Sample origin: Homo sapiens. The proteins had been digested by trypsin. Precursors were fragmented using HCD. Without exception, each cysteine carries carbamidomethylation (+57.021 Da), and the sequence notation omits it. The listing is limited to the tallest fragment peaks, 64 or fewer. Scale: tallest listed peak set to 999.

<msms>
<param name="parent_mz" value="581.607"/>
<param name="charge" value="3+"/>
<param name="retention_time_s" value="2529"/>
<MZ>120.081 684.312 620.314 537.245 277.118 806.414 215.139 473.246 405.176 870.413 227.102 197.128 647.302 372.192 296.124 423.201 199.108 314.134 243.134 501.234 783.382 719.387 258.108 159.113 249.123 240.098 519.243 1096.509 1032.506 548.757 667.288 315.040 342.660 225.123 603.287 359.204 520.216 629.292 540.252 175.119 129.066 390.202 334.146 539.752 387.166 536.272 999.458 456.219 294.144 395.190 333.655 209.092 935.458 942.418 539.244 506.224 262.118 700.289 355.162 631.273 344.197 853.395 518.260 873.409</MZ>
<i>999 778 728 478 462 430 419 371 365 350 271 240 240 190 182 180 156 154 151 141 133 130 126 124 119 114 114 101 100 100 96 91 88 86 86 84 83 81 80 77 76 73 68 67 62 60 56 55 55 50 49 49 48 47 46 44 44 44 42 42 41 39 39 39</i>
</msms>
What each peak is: immonium F at 120.081; y1 at 175.119; PE-28 internal at 199.108; PE-18 internal at 209.092; a2 at 215.139; b2-18 at 225.123; PE internal at 227.102; EQ-18 internal at 240.098; b2 at 243.134; FE-28 internal at 249.123; EQ internal at 258.108; FN internal at 262.118; FE internal at 277.118; PES-18 internal at 296.124; PES internal at 314.134; y5-18^2+ at 333.655; y5-17^2+ at 334.146; y5^2+ at 342.660; EQP internal at 355.162; y3-64 at 359.204; b3-18 at 372.192; FEQ-18 internal at 387.166; b3 at 390.202; FEQ internal at 405.176; y3 at 423.201; y4-64 at 473.246; b4-18 at 501.234; IFEQ internal at 518.260; b4 at 519.243; y4-17 at 520.216; y4 at 537.245; y9-18^2+ at 539.752; y9-18^2+ isotope at 540.252; y9^2+ at 548.757; y5-64 at 620.314; b5-18 at 629.292; b5 at 647.302; y5-17 at 667.288; y5 at 684.312; y6-64 at 719.387; y6 at 783.382; y7-64 at 806.414; y7 at 870.413; y8-64 at 935.458; b8-18 at 942.418; y8 at 999.458; y9-64 at 1032.506; y9 at 1096.509
Putative peptide: EIFEQPESVFNTM[Oxidation]R
Estimated confidence: 99%
Backbone bonds with an ion: 11 of 13 | Protein: Glutamine--fructose-6-phosphate aminotransferase [isomerizing] 2 (GFPT2, O94808) | Protein's organism: Homo sapiens | Observed mass: 1741.799 Da